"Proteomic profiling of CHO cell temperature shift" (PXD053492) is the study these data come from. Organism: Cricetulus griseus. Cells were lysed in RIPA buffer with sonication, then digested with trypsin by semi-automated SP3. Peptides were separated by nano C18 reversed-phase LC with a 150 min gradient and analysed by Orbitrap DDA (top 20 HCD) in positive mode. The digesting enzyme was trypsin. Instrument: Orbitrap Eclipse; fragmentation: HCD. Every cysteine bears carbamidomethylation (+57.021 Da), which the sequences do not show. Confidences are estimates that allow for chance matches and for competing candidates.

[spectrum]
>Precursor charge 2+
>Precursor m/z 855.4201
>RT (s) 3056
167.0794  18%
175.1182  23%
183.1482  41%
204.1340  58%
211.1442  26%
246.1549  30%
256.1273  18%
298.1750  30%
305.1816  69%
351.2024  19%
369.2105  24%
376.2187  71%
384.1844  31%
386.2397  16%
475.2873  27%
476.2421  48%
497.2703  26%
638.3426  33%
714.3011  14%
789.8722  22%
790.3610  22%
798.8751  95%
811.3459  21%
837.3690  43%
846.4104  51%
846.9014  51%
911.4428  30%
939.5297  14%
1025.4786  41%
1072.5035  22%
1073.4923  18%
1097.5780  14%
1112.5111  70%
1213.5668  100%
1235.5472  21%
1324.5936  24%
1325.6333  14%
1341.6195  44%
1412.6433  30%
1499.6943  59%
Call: LPSAQTSNGTDYVATGK (confidence 99%)
Elemental formula: C72H116N20O28 | Calculated mass: 1708.8268 Da | Matched intensity: 81% | From protein: Protein PRRC2C isoform X2 (Prrc2c, A0A9J7JSD1) | Position in protein: 1930-1946 | Organism: Cricetulus griseus | Observed mass: 1708.826 Da | Residues the ladder does not order: G9-D11, G16-K17
Assignments: a(2) at 183.1482 | y(2) at 204.1340 | b(2) at 211.1442 | internal-PSA at 256.1273 | b(3) at 298.1750 | y(3) at 305.1816 | b(4)-H2O at 351.2024 | b(4) at 369.2105 | y(4) at 376.2187 | internal-PSAQ at 384.1844 | y(5) at 475.2873 | b(5) at 497.2703 | y(6) at 638.3426 | y(16)-H2O 2+ at 789.8722 | y(16)-NH3 2+ at 790.3610 | y(16) 2+ at 798.8751 | prec-H2O 2+ at 846.4104 | prec-NH3 2+ at 846.9014 | y(9) at 911.4428 | y(10) at 1025.4786 | b(11) at 1072.5035 | y(11) at 1112.5111 | y(12) at 1213.5668 | b(12) at 1235.5472 | y(13)-NH3 at 1324.5936 | y(13) at 1341.6195 | y(14) at 1412.6433 | y(15) at 1499.6943